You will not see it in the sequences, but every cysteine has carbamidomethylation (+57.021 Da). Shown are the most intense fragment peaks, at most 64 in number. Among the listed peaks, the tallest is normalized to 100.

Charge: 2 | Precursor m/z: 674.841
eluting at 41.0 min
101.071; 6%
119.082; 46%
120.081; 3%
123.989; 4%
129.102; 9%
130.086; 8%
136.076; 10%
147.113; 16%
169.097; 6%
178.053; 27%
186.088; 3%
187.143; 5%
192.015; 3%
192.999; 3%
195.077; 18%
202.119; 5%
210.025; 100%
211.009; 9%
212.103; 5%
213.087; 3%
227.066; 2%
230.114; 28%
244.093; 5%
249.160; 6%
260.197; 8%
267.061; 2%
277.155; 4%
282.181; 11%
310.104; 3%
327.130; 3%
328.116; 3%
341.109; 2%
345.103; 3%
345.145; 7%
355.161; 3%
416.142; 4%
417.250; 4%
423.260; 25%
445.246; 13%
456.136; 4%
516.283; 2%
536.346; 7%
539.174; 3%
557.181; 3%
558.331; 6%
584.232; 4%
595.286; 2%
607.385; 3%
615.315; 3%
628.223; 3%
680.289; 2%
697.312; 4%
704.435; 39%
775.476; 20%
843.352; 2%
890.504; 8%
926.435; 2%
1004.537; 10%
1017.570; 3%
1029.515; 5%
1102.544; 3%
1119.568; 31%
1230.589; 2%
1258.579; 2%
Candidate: TQDNDAPAIYIK
Reliability: near certain
Competing matches: -
Modified residues: none
Chemical formula: C59H93N15O21
Calculated monoisotopic mass: 1347.6670 Da
Matched intensity: 55%
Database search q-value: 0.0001
Neutral mass: 1347.667 Da
Residues whose order the peaks leave open: T1-Q2
Identified fragments: 704.435 (y6) | 1119.568 (y10) | 230.114 (b2) | 423.260 (y3) | 775.476 (y7) | 147.113 (y1) | 445.246 (internal PAIY) | 282.181 (internal PAI) | 1004.537 (y9) | 136.076 (immonium Y) | 129.102 (y1-H2O) | 890.504 (y8) | 130.086 (y1-NH3) | 260.197 (y2) | 536.346 (y4) | 345.145 (b3) | 249.160 (internal IY-CO) | 558.331 (internal PAIYI) | 101.071 (immonium Q) | 169.097 (internal AP) | 202.119 (a2) | 212.103 (b2-H2O) | 244.093 (internal QD) | 416.142 (internal DNDA) | 277.155 (internal IY) | 557.181 (b5-NH3) | 328.116 (b3-NH3) | 607.385 (y5) | 355.161 (internal DAPA) | 1102.544 (y10-NH3) | 345.103 (internal DND) | 628.223 (b6-NH3) | 213.087 (b2-NH3) | 615.315 (y11-H2O++) | 327.130 (b3-H2O) | 926.435 (b9) | 1230.589 (y11-NH3)

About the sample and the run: The enzyme used for digestion was trypsin. The mass spectrometer used was Q Exactive, with HCD as the fragmentation method.